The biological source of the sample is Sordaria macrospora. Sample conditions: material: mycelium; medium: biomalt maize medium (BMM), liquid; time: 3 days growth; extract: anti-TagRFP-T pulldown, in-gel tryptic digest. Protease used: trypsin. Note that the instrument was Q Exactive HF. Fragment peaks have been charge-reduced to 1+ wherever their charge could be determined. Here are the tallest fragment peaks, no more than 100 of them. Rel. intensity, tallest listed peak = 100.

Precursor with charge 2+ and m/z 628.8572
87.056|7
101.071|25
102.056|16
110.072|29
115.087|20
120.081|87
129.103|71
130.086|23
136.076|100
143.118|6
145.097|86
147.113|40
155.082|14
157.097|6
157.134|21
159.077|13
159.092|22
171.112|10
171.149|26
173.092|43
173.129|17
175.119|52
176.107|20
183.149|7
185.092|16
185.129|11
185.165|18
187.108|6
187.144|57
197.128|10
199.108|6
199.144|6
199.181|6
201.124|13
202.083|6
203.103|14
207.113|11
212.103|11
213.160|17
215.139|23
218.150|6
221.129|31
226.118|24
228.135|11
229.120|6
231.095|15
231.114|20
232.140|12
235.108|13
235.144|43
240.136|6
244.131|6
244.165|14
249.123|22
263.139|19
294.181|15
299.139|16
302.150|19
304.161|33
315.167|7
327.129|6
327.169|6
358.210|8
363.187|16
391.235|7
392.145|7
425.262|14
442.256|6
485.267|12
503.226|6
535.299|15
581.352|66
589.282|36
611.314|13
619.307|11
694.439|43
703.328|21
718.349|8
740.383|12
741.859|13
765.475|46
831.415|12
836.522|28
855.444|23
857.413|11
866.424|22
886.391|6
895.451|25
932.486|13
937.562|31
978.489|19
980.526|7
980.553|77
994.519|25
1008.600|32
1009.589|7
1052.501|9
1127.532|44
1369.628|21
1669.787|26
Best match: FTATAALGVLHR
Posterior probability: 99%
Elemental formula: C57H93N17O15
Theoretical neutral mass: 1255.7037 Da
Precursor error: -3.1 ppm
Backbone bonds with an ion: 8 of 11
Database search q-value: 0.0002
Protein: 26S proteasome regulatory subunit RPN2 (SMACR_08623, A0A8S8ZDR2)
Residues: 478-489
Residues whose order the peaks leave open: F1-T2, G8-V9, L10-H11
Fragment assignments: {"H immonium": 110.072, "F immonium": 120.081, "y1": 175.119, "a2": 221.129, "int. ATA-H2O": 226.118, "b2-H2O": 231.114, "int. ATA": 244.131, "b2": 249.123, "b3-H2O": 302.150, "int. ATAA": 315.167, "y3": 425.262, "y5": 581.352, "y6": 694.439, "y7": 765.475, "y8": 836.522, "y9": 937.562, "y10": 1008.600}